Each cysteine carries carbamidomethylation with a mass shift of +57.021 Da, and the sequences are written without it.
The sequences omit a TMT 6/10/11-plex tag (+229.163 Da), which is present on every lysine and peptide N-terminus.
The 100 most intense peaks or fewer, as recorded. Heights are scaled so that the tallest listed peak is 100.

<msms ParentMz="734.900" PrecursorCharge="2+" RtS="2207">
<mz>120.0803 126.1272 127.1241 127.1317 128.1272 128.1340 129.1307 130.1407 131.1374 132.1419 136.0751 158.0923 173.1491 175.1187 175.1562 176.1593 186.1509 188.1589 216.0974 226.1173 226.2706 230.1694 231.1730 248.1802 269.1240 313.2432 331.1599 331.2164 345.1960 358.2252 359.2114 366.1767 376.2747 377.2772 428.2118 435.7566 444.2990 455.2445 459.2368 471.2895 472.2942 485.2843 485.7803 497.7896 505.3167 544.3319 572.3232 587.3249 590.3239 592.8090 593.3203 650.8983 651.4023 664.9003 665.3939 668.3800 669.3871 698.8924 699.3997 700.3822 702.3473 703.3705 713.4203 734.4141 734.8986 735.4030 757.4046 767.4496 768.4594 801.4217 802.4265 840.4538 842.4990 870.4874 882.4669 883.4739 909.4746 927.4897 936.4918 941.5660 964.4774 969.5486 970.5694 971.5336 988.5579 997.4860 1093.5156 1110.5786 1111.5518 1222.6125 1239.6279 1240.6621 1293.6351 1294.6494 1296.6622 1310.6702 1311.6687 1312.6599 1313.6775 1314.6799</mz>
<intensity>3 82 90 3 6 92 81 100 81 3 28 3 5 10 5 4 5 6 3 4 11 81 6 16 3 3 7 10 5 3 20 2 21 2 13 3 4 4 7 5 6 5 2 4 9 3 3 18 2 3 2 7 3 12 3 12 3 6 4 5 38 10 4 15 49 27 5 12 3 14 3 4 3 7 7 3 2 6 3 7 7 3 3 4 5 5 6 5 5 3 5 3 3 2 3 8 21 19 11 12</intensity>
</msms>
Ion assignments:
- 126.1272: reporter ion
- 127.1241: reporter ion
- 127.1317: reporter ion
- 128.1272: reporter ion
- 128.1340: reporter ion
- 129.1307: reporter ion
- 130.1407: reporter ion
- 131.1374: reporter ion
- 132.1419: reporter ion M+1
- 136.0751: immonium Y
- 230.1694: cleaved tag
- 231.1730: cleaved tag M+1
- 331.2164: a1
- 359.2114: b1
- 376.2747: y1
- 377.2772: y1 M+1
- 444.2990: a2
- 472.2942: b2
- 505.3167: y2
- 587.3249: b3
- 668.3800: y3
- 669.3871: y3 M+1
- 702.3473: b4
- 734.8986: precursor^2+
- 735.4030: precursor^2+ M+1
- 767.4496: y4
- 768.4594: y4 M+1
- 801.4217: b5
- 802.4265: b5 M+1
- 882.4669: y5
- 883.4739: y5 M+1
- 964.4774: b6
- 997.4860: y6
- 1093.5156: b7
- 1110.5786: y7
Candidate: EIDDVYEK
Match confidence: near certain
Other possibilities: none close
Modified residues: only the fixed ones | Chemical formula: C60[13C]8H107N11[15N]2O22 | Theoretical neutral mass: 1467.7863 Da | Matched intensity: 72% | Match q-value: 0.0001 | Protein: Inhibitor of growth protein 2 (ING2, Q9H160) | Residues: 62-69 | Organism: Homo sapiens | Precursor neutral mass: 1467.785 Da | Order taken from the database: none

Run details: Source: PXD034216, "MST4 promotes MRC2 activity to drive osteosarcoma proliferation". The sample was prepared from Homo sapiens. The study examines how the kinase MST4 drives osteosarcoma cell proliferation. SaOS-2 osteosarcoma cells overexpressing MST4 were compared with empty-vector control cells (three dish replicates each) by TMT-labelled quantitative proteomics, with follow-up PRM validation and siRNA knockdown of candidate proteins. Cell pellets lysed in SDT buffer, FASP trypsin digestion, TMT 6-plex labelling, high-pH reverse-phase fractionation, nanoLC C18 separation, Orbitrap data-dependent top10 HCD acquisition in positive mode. Conditions of this sample: strain: SaOS-2; material: osteosarcoma cells; tmt mix: MST4 overexpression and empty vector control, three replicates each. Digestion: trypsin. Run on Orbitrap Fusion, fragmented with HCD.